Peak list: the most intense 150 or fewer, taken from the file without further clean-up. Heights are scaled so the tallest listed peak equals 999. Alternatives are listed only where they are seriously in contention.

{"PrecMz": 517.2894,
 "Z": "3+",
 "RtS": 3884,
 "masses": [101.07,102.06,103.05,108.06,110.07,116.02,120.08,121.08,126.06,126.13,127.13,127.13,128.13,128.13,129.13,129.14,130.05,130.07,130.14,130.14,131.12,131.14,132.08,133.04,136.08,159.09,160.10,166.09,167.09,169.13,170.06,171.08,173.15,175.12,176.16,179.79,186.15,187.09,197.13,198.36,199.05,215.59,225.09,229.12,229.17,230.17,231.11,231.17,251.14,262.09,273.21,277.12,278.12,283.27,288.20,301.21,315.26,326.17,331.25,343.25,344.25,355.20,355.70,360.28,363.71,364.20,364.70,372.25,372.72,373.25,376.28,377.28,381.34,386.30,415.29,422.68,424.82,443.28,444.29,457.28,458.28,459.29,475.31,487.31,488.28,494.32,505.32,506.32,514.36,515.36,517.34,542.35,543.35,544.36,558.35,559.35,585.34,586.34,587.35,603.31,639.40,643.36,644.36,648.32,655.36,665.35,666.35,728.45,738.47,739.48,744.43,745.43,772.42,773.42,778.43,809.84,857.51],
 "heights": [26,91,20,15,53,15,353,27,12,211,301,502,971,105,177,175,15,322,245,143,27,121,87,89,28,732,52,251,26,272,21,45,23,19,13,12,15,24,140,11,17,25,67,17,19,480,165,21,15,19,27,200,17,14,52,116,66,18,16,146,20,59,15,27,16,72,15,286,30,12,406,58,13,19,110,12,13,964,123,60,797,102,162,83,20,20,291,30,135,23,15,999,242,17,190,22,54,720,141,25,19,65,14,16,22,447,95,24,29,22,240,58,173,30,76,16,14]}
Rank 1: [+229.1629]-LDQWLC[+57.0215]EK[+229.1629]
Probability correct: 99%
Elemental formula: C64[13C]8H114N14[15N]2O19S
Bond coverage: 7 of 7
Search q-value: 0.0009
Source protein: Alpha-lactalbumin (LALBA, P00711)
Position in protein: 134-141
Species: Bos taurus
Peak identities: 101.07 Imm-Q, 102.06 Imm-E, 126.13 reporter, 127.13 reporter, 127.13 reporter, 128.13 reporter, 128.13 reporter, 129.13 reporter, 129.14 reporter, 130.14 reporter, 130.14 reporter, 131.14 reporter, 133.04 Imm-C(cam), 159.09 Imm-W, 160.10 Imm-W M+1, 230.17 intact tag, 231.17 intact tag M+1, 315.26 a1, 343.25 b1, 376.28 y1, 377.28 y1 M+1, 458.28 b2, 459.29 b2 M+1, 487.31 y2-18, 505.32 y2, 506.32 y2 M+1, 558.35 a3, 559.35 a3 M+1, 586.34 b3, 587.35 b3 M+1, 648.32 y3-17, 665.35 y3, 666.35 y3 M+1, 744.43 a4, 745.43 a4 M+1, 772.42 b4, 773.42 b4 M+1, 778.43 y4

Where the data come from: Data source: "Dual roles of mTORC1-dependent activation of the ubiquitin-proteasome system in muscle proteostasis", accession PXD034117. The origin of the sample is Mus musculus. Gastrocnemius or tibialis anterior lysed in SDC, trypsin digested, TMT 10-plex labeled, high-pH fractionated into 12 fractions; nanoLC (EASY-nLC 1000, C18, 90 min gradient) on Q Exactive HF, HCD. Conditions of this sample: material: skeletal muscle. The protein sample was treated with trypsin for digestion. What were the spectra measured on? Q Exactive HF.